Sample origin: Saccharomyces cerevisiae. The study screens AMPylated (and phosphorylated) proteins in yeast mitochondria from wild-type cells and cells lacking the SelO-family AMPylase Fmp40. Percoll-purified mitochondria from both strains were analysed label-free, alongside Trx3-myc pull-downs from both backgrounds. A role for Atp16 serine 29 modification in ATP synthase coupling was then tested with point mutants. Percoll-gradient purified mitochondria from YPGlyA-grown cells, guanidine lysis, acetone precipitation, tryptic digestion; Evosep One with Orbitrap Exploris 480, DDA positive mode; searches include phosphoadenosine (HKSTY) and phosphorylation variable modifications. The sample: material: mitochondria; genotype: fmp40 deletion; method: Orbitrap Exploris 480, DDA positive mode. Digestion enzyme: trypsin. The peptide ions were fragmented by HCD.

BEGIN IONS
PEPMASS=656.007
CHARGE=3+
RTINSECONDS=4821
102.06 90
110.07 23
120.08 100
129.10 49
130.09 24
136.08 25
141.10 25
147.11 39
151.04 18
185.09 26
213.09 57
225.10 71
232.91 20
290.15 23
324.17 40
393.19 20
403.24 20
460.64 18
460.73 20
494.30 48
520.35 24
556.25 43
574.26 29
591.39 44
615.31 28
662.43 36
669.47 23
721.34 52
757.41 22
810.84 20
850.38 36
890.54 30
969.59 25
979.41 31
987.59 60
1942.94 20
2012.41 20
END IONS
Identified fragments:
y1 147.11
y4 520.35
y5 591.39
y6 662.43
y8 890.54
y9 987.59
y9++ 494.30
b2 225.10
b3 324.17
b5 574.26
b6 721.34
b7 850.38
b8 979.41
y1-H2O 129.10
y1-NH3 130.09
y9-H2O 969.59
b4-H2O 393.19
b5-H2O 556.25
internal-PD-CO 185.09
internal-PD 213.09
internal-AAF 290.15
internal-IAAF 403.24
imm. E 102.06
imm. H 110.07
imm. F 120.08
imm. Y 136.08
Likeliest peptide: SHVSYFEEPDIAAFILK, secure
Bonds covered: 11 of 16 | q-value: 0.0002 | Source protein: Probable phospholipase YOR022C, mitochondrial (YOR022C, Q12204) | Organism: Saccharomyces cerevisiae | Neutral mass: 1964.999 Da